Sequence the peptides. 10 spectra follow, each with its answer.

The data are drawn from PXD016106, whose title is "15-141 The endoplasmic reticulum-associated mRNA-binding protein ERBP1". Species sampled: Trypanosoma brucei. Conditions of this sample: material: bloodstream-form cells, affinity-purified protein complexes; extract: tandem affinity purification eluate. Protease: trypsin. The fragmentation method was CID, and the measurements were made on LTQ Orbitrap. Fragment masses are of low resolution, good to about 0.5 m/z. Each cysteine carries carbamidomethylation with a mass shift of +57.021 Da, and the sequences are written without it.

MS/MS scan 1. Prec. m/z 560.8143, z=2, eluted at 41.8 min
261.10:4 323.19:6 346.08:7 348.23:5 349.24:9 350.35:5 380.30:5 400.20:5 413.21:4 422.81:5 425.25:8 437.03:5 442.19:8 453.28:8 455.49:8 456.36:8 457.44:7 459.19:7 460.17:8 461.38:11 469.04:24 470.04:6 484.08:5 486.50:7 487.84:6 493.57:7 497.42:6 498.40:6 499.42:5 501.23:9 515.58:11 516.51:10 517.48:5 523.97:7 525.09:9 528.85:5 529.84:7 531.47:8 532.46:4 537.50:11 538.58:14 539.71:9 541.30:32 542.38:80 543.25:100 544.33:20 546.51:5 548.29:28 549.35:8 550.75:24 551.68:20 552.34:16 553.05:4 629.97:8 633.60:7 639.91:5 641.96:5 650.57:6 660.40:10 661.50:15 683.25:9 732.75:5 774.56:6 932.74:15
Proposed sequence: STSALLSSLGGK 0.99
Ions assigned: [(261.10, "y3"), (442.19, "b5-18"), (460.17, "b5"), (461.38, "y5"), (548.29, "y6"), (549.35, "y6 isotope"), (660.40, "b7"), (661.50, "y7"), (774.56, "y8"), (932.74, "y10")]

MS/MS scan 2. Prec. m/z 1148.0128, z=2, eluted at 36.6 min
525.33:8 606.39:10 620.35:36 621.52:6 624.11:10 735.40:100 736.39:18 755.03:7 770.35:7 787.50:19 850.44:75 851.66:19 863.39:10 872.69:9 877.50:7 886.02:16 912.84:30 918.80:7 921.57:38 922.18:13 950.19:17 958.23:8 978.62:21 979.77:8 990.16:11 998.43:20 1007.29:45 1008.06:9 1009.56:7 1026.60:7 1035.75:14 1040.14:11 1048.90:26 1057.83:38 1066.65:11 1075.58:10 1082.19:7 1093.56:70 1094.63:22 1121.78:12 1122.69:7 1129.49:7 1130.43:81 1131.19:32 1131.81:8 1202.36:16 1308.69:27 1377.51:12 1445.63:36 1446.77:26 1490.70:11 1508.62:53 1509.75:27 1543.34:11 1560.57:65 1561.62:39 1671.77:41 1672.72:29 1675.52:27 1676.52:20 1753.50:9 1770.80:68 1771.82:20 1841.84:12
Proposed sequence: YNRADDDKDSQSLYVAGNTY 0.99
Ions assigned: [(525.33, "y5"), (606.39, "y6-18"), (620.35, "b5"), (621.52, "b5 isotope"), (624.11, "y6"), (735.40, "b6"), (736.39, "b6 isotope"), (755.03, "b13(2+)"), (770.35, "y7-17"), (787.50, "y7"), (850.44, "b7"), (886.02, "b15(2+)"), (921.57, "b16(2+)"), (978.62, "b8"), (979.77, "b8 isotope"), (1007.29, "b18(2+)"), (1009.56, "y18(2+)"), (1057.83, "b19(2+) or y19-18(2+)"), (1066.65, "y19(2+)"), (1075.58, "b9-18"), (1093.56, "b9"), (1094.63, "b9 isotope"), (1308.69, "b11"), (1377.51, "b12-18"), (1445.63, "y13"), (1446.77, "y13 isotope"), (1490.70, "b13-18"), (1508.62, "b13"), (1509.75, "b13 isotope"), (1560.57, "y14"), (1561.62, "y14 isotope"), (1671.77, "b14"), (1672.72, "b14 isotope"), (1770.80, "b15"), (1771.82, "b15 isotope"), (1841.84, "b16")]

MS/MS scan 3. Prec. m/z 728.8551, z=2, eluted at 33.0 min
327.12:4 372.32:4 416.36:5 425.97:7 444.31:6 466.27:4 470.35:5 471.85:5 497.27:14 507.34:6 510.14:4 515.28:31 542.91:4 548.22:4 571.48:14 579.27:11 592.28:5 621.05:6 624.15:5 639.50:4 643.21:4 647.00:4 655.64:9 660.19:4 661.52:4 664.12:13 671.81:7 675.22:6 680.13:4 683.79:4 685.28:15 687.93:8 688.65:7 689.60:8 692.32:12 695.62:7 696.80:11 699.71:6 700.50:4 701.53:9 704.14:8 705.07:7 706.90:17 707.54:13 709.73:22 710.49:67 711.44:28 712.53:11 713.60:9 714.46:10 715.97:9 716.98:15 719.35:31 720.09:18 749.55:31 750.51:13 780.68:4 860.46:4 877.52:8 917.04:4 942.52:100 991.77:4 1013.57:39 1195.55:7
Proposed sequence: ADSAVAPPTVDGSNR 0.90
Ions assigned: [(327.12, "b4-18"), (444.31, "b5"), (471.85, "y9(2+)"), (497.27, "b6-18"), (507.34, "y10(2+)"), (515.28, "b6"), (548.22, "y5"), (720.09, "prec-18(2+)"), (942.52, "y9"), (1013.57, "y10")]

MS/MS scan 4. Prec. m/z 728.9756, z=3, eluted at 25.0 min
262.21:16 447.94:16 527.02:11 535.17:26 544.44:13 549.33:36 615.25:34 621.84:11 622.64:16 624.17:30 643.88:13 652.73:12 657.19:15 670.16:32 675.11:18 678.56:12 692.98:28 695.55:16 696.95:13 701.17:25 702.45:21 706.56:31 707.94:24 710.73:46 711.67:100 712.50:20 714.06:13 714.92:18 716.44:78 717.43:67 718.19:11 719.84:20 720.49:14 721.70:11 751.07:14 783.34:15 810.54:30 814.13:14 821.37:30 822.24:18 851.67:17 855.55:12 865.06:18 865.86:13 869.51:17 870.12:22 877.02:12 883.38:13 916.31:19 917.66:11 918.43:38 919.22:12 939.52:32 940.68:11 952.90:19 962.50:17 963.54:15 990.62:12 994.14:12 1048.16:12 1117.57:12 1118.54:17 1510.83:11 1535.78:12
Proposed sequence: KVAASSPSGDGCEGM[+15.9949]GETGESR 0.90
Ions assigned: [(262.21, "y2"), (544.44, "b6"), (549.33, "y5"), (624.17, "b13(2+)"), (652.73, "b14(2+)"), (701.17, "y13(2+)"), (720.49, "y14-18(2+)"), (821.37, "y16(2+)"), (865.06, "y17(2+)"), (869.51, "b18(2+)"), (883.38, "b10-17"), (939.52, "y9"), (940.68, "y9 isotope"), (962.50, "b20(2+)"), (1117.57, "b12")]

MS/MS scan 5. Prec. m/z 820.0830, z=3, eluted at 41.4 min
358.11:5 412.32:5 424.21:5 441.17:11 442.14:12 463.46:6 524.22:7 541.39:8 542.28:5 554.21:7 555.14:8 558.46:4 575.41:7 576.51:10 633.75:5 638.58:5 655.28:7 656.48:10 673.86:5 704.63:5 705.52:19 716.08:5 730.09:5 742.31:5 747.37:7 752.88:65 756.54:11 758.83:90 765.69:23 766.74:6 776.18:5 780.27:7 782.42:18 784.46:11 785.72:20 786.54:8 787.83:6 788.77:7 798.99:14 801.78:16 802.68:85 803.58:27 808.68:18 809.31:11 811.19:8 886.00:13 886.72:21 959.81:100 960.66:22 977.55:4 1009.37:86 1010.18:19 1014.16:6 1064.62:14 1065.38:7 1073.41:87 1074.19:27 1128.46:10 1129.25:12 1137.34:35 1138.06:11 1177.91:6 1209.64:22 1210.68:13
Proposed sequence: NAQQVM[+15.9949]LQAQEATQQLVEKER 0.90
Ions assigned: [(424.21, "b4-18"), (442.14, "b4"), (524.22, "b5-17"), (541.39, "b5"), (730.09, "y12(2+)"), (756.54, "y13-18(2+) or y6-17"), (758.83, "y19(3+)"), (765.69, "y13(2+)"), (782.42, "y20(3+)"), (784.46, "b7-17"), (886.00, "y15(2+)"), (959.81, "y16(2+)"), (1009.37, "y17(2+)"), (1014.16, "b18(2+)"), (1073.41, "y18(2+)"), (1128.46, "b10"), (1137.34, "y19(2+)")]

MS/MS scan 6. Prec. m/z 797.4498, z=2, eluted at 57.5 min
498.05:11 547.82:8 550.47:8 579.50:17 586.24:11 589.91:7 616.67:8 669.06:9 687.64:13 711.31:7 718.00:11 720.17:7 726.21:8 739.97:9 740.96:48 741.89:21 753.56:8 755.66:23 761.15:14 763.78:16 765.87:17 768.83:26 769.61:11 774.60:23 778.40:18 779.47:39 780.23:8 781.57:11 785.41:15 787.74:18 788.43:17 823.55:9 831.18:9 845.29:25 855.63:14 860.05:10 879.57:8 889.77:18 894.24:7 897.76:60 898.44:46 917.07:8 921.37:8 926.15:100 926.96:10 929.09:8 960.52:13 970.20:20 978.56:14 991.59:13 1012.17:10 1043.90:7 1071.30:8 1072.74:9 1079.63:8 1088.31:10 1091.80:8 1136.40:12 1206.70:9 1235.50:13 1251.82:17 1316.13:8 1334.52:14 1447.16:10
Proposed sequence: GSVVLM[+15.9949]DLFTGVVIK 0.90
Ions assigned: [(616.67, "y6"), (763.78, "y7"), (788.43, "prec-18(2+)"), (960.52, "b9-18"), (978.56, "b9"), (991.59, "y9"), (1079.63, "b10"), (1251.82, "y11")]

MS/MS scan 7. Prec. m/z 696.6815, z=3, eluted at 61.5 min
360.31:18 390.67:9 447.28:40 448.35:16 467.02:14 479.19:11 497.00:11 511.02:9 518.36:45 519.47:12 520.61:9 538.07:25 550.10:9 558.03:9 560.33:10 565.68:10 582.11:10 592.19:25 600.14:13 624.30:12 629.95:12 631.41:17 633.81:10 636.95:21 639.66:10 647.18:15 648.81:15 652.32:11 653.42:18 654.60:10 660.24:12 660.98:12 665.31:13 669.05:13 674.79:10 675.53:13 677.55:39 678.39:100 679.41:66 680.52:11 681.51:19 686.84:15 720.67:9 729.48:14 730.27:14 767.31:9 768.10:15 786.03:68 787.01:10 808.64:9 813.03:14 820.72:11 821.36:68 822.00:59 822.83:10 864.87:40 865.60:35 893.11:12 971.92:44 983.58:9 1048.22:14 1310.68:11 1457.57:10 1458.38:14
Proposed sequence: YALEGNATDLFDFIASNVK 0.90
Ions assigned: [(360.31, "y3"), (447.28, "y4"), (448.35, "y4 isotope"), (518.36, "y5"), (519.47, "y5 isotope"), (631.41, "y6"), (729.48, "b13(2+)"), (786.03, "b14(2+)"), (821.36, "b15(2+)"), (864.87, "b16(2+)"), (971.92, "b18(2+)"), (1310.68, "b12"), (1457.57, "b13")]

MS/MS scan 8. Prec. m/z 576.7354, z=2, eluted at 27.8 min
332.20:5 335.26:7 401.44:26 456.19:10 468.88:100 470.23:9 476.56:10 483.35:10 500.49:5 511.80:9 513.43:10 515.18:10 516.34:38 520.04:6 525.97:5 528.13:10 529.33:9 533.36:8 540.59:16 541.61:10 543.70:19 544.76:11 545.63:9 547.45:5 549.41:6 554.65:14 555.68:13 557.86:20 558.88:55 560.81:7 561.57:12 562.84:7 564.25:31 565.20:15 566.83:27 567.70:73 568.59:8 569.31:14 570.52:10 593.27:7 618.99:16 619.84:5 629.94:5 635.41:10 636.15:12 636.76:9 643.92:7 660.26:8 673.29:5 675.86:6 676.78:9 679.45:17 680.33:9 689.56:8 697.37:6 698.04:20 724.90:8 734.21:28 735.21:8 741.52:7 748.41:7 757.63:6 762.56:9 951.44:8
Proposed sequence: ESPCYDPER 0.98
Ions assigned: [(401.44, "y3"), (456.19, "b4-18"), (468.88, "y7(2+)"), (516.34, "y4"), (567.70, "prec-18(2+)"), (679.45, "y5"), (680.33, "y5 isotope")]

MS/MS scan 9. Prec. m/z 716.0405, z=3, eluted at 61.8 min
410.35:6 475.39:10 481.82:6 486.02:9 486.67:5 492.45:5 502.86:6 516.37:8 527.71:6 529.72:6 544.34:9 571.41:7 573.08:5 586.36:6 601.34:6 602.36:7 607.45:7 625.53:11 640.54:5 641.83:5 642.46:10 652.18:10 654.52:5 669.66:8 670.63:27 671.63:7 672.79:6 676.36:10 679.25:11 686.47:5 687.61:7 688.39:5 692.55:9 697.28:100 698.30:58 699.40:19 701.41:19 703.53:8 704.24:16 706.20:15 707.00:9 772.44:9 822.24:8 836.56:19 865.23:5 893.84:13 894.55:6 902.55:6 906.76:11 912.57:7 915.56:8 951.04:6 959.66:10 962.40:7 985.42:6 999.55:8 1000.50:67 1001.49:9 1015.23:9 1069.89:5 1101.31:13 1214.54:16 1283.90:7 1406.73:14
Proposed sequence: LNAVQVFDDVLSEQLDNVK 0.90
Ions assigned: [(475.39, "y4"), (571.41, "y5-17"), (573.08, "y10(2+)"), (607.45, "b6-18"), (625.53, "b6"), (642.46, "b12-18(2+)"), (772.44, "b7"), (836.56, "b15(2+)"), (893.84, "b16(2+)"), (915.56, "y16-18(2+) or y8-17"), (1000.50, "b18(2+)"), (1214.54, "b11")]

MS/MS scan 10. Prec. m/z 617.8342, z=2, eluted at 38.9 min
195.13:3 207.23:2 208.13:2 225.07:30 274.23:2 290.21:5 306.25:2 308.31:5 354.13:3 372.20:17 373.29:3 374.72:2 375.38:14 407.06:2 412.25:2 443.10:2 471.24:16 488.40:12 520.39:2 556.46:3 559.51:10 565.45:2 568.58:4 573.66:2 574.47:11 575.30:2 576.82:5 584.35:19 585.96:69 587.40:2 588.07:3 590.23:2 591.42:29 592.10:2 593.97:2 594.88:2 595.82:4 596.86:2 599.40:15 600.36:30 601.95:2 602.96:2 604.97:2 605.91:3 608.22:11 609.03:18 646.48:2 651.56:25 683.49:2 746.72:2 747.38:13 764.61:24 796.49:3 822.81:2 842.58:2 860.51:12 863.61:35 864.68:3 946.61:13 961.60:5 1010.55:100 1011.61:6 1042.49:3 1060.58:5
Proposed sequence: SHM[+15.9949]VLYITVR 0.99
Ions assigned: [(208.13, "b2-17"), (225.07, "b2"), (274.23, "y2"), (354.13, "b3-18"), (372.20, "b3"), (373.29, "b3 isotope"), (375.38, "y3"), (471.24, "b4"), (488.40, "y4"), (556.46, "a5"), (574.47, "y9(2+)"), (584.35, "b5"), (609.03, "prec-18(2+)"), (651.56, "y5"), (747.38, "b6"), (764.61, "y6"), (860.51, "b7"), (863.61, "y7"), (864.68, "y7 isotope"), (961.60, "b8"), (1010.55, "y8"), (1011.61, "y8 isotope"), (1060.58, "b9")]